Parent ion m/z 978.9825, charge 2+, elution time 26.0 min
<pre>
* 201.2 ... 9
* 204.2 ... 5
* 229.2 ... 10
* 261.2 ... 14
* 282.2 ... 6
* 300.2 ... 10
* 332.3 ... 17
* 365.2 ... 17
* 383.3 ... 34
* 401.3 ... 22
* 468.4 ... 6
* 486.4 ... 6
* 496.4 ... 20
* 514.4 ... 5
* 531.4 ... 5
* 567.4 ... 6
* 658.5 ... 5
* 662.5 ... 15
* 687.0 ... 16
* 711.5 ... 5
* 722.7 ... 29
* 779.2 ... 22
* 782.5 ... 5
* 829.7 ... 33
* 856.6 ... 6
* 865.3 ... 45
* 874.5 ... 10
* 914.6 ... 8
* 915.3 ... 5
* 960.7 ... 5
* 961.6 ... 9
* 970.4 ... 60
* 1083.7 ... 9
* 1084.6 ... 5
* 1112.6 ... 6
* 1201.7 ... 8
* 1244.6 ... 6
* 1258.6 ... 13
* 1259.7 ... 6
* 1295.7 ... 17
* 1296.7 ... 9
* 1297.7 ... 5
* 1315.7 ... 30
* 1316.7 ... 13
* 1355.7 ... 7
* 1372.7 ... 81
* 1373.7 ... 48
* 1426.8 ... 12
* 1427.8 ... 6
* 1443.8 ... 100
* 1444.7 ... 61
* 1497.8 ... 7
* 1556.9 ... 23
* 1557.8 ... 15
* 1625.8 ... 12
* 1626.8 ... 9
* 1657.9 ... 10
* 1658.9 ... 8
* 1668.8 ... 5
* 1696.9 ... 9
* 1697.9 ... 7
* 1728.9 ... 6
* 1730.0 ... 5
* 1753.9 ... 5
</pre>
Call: EVATIAGGGGGGRPDMAQAGGK
P(correct): 99%
Chemical formula: C79H133N27O29S | Share of listed intensity explained: 92% | Bond coverage: 16 of 21 | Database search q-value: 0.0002 | Order not shown by the fragments: G10-R13, P14-D15, G21-K22
Peak annotations:
1443.8 y17+
1372.7 y16+
1444.7 y17+ iso1
970.4 parent-H2O++
1373.7 y16+ iso1
865.3 y20++
383.3 b4-H2O+
829.7 y19++
1315.7 y15+
722.7 y17++
1556.9 y18+
779.2 y18++
401.3 b4+
496.4 b5-H2O+
332.3 y4+
1295.7 b15+
687.0 y16++
1557.8 y18+ iso1
662.5 y7+
261.2 y3+
1316.7 y15+ iso1
1258.6 y14+
1625.8 b18+
1426.8 b16+
300.2 b3+
229.2 b2+
874.5 y9+
1657.9 y19+
1626.8 b18+ iso1
1696.9 b19+
1296.7 b15+ iso1
201.2 a2+
1083.7 b13+
1201.7 y13+
1658.9 y19+ iso1
914.6 y21++
1497.8 b17+
1697.9 b19+ iso1
1355.7 y16-NH3+
1728.9 y20+
486.4 a5+
1427.8 b16+ iso1
282.2 b3-H2O+
1259.7 y14+ iso1
567.4 b6-H2O+
658.5 y15++
531.4 y6+
1084.6 b13+ iso1
1730.0 y20+ iso1
1753.9 b20+
204.2 y2+
1668.8 a19+

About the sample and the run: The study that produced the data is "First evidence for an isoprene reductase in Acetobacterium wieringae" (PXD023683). Conditions of this sample: organism: enrichment culture (Acetobacterium wieringae and Comamonas sp.); material: cells; medium: H2/bicarbonate minimal medium; treatment: no isoprene; time: 10 days. Proteolysis was carried out with trypsin. Spectra from Orbitrap Fusion Lumos, fragmentation method HCD. MS2 resolution: low (0.5 m/z tolerance).